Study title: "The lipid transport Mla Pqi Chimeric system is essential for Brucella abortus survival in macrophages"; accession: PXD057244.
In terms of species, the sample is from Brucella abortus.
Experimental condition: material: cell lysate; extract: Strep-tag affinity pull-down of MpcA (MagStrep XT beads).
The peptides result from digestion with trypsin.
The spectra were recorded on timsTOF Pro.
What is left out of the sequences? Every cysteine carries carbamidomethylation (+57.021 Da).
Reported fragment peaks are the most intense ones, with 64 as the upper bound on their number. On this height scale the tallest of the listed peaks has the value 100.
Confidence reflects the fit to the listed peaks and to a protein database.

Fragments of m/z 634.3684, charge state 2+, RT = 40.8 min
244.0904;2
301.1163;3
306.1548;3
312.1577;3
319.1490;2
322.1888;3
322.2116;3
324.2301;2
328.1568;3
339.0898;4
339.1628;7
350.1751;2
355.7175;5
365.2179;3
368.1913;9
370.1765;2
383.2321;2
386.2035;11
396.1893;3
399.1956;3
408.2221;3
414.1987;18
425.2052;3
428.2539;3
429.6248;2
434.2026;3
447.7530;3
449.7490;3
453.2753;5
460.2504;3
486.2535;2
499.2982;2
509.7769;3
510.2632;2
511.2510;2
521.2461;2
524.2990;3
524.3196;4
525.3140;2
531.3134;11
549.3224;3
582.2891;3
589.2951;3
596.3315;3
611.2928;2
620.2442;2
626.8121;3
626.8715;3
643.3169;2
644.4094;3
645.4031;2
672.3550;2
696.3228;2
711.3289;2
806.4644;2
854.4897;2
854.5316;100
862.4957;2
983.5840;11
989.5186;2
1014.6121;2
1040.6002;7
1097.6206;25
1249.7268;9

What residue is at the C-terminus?
Lysine (K).

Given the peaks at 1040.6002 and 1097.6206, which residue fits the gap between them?
The peaks are 57.0204 apart, matching glycine (G) with residue mass 57.0215.

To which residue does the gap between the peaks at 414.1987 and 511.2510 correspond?
Observed 97.0523, residue mass 97.0528, matched to proline (P).

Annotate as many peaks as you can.
y5 (531.3134); y8 +PII (854.5316); y9 +E (983.5840); y10 +G (1040.6002); y11 +G (1097.6206); b5 (414.1987); b6 +P (511.2510); b5-H2O (396.1893); a5 (386.2035); int. PII (324.2301)

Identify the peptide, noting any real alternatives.
GIGGEPIIAELAK (99%)

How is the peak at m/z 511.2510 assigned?
The peak at m/z 511.2510 comes from b6, that is, the first 6 residues (GIGGEP), charge 1+.

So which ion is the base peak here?
That peak, m/z 854.5316, is y8: the last 8 residues (PIIAELAK), charge 1+.

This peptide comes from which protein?
Hypothetical FtsK, cell division protein (BruAb2_0694, Q577T3), residues 450 to 462.

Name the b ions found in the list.
b5 and b6.